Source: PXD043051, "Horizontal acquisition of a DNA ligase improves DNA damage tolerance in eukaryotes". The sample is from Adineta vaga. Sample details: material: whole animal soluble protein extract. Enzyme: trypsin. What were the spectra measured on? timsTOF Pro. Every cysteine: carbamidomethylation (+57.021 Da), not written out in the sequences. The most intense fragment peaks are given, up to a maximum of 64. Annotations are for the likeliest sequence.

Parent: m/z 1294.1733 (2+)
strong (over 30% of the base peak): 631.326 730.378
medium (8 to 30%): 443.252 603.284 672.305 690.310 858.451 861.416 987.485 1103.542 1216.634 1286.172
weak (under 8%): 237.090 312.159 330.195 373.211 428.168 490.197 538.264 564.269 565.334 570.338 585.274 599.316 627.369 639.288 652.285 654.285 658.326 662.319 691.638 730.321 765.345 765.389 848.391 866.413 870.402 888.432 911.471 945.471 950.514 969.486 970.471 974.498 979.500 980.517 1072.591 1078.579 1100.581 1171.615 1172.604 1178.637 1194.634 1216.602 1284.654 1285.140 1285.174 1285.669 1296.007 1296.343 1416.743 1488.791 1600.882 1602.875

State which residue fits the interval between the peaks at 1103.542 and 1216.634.
The separation is 113.092, consistent with leucine or isoleucine (L/I) at residue mass 113.084.

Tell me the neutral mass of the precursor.
From (m/z − 1.00728) × 2 we get 2586.332 Da.

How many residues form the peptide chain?
The peptide has 23 residues.

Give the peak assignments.
730.378 y6 | 861.416 y7 | 690.310 b6 | 987.485 b9 | 1286.172 p-NH3^2 M+1 | 672.305 b6-H2O | 1103.542 y9 | 443.252 b4 | 1216.634 y10 | 603.284 b5 | 969.486 b9-H2O | 1285.669 p-NH3^2 | 373.211 y3 | 1100.581 b10 | 974.498 y8 | 1600.882 y14 | 585.274 b5-H2O | 1416.743 y12 | 1171.615 b11 | 662.319 a6 | 312.159 b3-H2O | 870.402 b8-H2O | 1285.174 p-H2O^2 | 490.197 internal SEIC

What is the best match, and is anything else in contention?
LSEICSPTVLATVLEIMPPYPEK
Confidence in the match: 0.99

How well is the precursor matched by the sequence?
The deviation from the calculated m/z of 1294.1735 is -0.2 ppm.

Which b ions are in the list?
b4, b5, b6, b9, b10 and b11.

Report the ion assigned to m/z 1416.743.
The ion y12 gives the peak at m/z 1416.743; it corresponds to the last 12 residues (TVLEIMPPYPEK), charge 1+.

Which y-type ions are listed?
y3, y6, y7, y8, y9, y10, y12 and y14.